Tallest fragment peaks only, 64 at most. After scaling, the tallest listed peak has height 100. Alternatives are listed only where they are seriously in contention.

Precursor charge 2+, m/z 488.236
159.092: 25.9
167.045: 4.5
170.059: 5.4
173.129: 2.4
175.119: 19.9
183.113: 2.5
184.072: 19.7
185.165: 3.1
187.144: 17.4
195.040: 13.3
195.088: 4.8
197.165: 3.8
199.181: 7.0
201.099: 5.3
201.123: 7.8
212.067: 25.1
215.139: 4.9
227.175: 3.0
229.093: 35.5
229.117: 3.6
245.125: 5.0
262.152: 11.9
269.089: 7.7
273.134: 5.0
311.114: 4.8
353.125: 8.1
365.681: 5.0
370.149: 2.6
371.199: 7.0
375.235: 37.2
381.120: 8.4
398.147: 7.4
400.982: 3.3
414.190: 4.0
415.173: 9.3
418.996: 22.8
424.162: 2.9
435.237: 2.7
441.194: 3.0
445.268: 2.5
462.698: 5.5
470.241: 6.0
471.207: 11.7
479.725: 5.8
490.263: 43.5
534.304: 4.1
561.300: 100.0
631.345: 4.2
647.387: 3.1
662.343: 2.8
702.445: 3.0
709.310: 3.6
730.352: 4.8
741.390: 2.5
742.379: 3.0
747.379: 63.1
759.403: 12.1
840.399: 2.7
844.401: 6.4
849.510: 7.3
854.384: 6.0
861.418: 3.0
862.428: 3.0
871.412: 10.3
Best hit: NNWADISR
Chance of being right: 99%
Modified residues: none; Backbone bonds with an ion: 7 of 7; From protein: Glycosidase (aq_1142, O67215); Residues: 6-13; Species: Aquifex aeolicus; Observed mass: 974.457 Da; Order taken from the database: none
Annotation:
159.092: immonium W
173.129: int. IS-28
175.119: y(1)
183.113: int. IS-18
201.099: a(2)
201.123: int. IS
212.067: b(2)-17
229.093: b(2)
229.117: int. DI
245.125: y(2)-17
262.152: y(2)
365.681: y(6)-17^2
375.235: y(3)
398.147: b(3)-17
415.173: b(3)
479.725: parent-17^2
490.263: y(4)
561.300: y(5)
730.352: y(6)-17
747.379: y(6)
844.401: y(7)-17
861.418: y(7)
862.428: y(7) 13C

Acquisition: Sample organism: Aquifex aeolicus. Cells lysed, total soluble and membrane proteins solubilised in 5% SDS, trypsin digested on S-Trap micro columns; nano-LC C18 (EASY-spray) on Q Exactive Plus, top-10 data-dependent acquisition, Proteome Discoverer/Sequest search. Recorded for this sample: strain: VF5; material: cells; medium: SME mineral medium with H2/CO2 and thiosulfate; time: late exponential phase; extract: soluble fraction. Enzymatic digestion was performed using trypsin. Fragment ions were generated by HCD.